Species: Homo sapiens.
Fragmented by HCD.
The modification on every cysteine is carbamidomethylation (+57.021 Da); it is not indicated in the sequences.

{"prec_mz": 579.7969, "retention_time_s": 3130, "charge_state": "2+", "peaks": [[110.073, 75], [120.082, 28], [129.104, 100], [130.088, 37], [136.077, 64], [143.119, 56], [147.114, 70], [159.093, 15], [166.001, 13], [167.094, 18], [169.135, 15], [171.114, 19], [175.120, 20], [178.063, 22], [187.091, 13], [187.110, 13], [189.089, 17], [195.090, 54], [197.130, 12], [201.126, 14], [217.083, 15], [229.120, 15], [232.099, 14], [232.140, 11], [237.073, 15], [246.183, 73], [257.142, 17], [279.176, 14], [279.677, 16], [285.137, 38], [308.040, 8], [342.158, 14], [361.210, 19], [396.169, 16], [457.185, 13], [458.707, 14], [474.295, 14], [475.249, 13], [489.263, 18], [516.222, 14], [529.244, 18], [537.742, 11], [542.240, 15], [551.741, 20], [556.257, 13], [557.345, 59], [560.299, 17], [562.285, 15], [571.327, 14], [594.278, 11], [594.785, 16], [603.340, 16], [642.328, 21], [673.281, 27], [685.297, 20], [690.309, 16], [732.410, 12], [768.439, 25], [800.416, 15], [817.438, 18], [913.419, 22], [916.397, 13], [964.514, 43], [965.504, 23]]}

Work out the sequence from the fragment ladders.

Precursor m/z = 579.7969, charge = 2+, neutral mass = 1157.579 Da.

Start at 19.018 (water plus a proton) and follow the y series from the C-terminus:
y1 147.114: +128.096 = K
y2 246.183: +99.069 = V
y3 361.210: +115.027 = D
y4 474.295: +113.085 = L/I
y5 603.340: +129.045 = E
y7 817.438: +214.098 = a gap (could be D + V, in either order)
y8 964.514: +147.076 = F
Between the last y ion and the whole peptide (MH+): 194.07 = a gap (could be G + H, in either order)

b-ion series, N-terminus onward, starting at 1.007 (a proton):
b2 195.090: +194.083 = a gap (could be G + H, in either order)
b3 342.158: +147.068 = F
b4 457.185: +115.027 = D
b5 556.257: +99.072 = V
b6 685.297: +129.040 = E
b8 913.419: +228.122 = a gap (could be D + L/I, or E + V, in either order)
Delta mass, final b ion to full peptide (MH+ minus water): 227.16 = a gap (could be A + R, or K + V, in either order)

Sequence with mass gaps: <gap 194.083>FDVELDVK. L = Leu or Ile.

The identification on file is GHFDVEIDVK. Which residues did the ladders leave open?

- GH: calculated 194.080, observed 194.083
Peptide mass: 1157.572 Da (calculated).

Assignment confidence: firm, 99%
Annotation:
110.073 immonium H
120.082 immonium F
129.104 y1-18
130.088 y1-17
147.114 y1
167.094 a2
195.090 b2
246.183 y2
342.158 b3
361.210 y3
457.185 b4
474.295 y4
556.257 b5
603.340 y5
685.297 b6
800.416 y7-17
817.438 y7
913.419 b8
964.514 y8